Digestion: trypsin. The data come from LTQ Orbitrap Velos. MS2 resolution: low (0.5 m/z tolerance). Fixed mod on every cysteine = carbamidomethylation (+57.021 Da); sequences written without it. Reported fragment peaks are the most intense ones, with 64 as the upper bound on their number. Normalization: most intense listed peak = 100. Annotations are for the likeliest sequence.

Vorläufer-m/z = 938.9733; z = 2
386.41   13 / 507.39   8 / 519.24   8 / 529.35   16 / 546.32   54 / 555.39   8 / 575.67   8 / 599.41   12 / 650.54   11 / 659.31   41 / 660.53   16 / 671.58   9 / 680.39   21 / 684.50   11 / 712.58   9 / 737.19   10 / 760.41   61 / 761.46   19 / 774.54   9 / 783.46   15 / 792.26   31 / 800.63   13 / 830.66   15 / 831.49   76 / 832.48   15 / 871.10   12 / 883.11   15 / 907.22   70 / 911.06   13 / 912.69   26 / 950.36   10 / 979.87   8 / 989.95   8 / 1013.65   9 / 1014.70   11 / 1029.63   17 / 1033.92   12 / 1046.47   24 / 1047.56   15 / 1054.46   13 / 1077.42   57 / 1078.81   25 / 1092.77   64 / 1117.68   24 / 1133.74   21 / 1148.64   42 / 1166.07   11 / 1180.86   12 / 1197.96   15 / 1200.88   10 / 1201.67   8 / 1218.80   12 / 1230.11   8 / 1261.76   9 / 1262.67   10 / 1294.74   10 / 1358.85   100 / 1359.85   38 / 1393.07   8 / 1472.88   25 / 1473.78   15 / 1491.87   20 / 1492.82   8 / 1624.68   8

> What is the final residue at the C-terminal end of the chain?
Residue: arginine (R).

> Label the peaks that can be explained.
386.41 is y(4) | 546.32 is y(5) | 659.31 is y(6) | 760.41 is y(7) | 831.49 is y(8) | 1077.42 is y(10) | 1148.64 is y(11) | 1261.76 is y(12) | 1358.85 is y(13) | 1472.88 is y(14) | 737.19 is y(14)²⁺ | 519.24 is b(4) | 800.63 is b(7) | 1046.47 is b(9) | 1117.68 is b(10) | 1218.80 is b(11) | 1491.87 is b(13) | 529.35 is y(5)-NH3 | 599.41 is b(5)-NH3 | 712.58 is b(6)-NH3 | 783.46 is b(7)-NH3 | 1029.63 is b(9)-NH3 | 761.46 is y(7) isotope | 832.48 is y(8) isotope | 1047.56 is b(9) isotope | 1359.85 is y(13) isotope | 1492.82 is b(13) isotope

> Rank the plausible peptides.
YLQNPLAM[Oxidation]VATLCGPGR [very high, 99%]

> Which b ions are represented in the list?
b4, b7, b9, b10, b11 and b13.

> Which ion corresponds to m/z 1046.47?
m/z 1046.47 is due to b(9), that is, the first 9 residues (YLQNPLAMV), charge 1+.

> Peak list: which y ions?
y4, y5, y6, y7, y8, y10, y11, y12, y13 and y14.